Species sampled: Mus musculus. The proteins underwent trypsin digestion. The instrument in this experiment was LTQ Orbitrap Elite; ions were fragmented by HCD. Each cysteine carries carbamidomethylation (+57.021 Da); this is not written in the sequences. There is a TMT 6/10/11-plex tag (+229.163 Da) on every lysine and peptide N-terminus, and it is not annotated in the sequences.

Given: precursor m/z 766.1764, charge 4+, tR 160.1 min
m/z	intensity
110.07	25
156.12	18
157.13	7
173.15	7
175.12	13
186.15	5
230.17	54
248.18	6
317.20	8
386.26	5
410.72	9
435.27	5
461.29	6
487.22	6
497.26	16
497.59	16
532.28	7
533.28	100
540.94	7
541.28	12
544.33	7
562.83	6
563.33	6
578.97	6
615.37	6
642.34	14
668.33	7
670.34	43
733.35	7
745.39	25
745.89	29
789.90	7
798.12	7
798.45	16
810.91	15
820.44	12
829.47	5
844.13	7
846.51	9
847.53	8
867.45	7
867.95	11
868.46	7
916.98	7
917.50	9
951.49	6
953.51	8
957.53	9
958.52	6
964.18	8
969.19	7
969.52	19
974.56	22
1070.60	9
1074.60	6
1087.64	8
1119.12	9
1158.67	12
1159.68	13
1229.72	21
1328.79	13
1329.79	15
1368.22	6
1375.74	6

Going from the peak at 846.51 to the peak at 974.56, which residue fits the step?
The difference is 128.05, which corresponds to glutamine (Q), residue mass 128.06.

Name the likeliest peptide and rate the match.
STDHPKYSDMIVAAIQAEKNR
ID confidence: 99%

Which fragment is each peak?
110.07 → immonium H
175.12 → y1
230.17 → whole tag
317.20 → b1
497.26 → b9+++
497.59 → b9+++ 13C
533.28 → b3
540.94 → b10+++
541.28 → b10+++ 13C
544.33 → y7++
562.83 → b6++
563.33 → b6++ 13C
615.37 → y9++
642.34 → a4
670.34 → b4
745.39 → b9++
745.89 → b9++ 13C
798.12 → y17+++
798.45 → y17+++ 13C
810.91 → b10++
820.44 → PKYSD internal
829.47 → y5-NH3
846.51 → y5
867.45 → b11++
867.95 → b11++ 13C
916.98 → b12++
951.49 → PKYSDM internal
957.53 → y6-NH3
969.52 → y15++
974.56 → y6
1087.64 → y7
1158.67 → y8
1159.68 → y8 13C
1229.72 → y9
1328.79 → y10
1329.79 → y10 13C

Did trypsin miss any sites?
The missed-cleavage count is 2, with no cut after K6 and K19.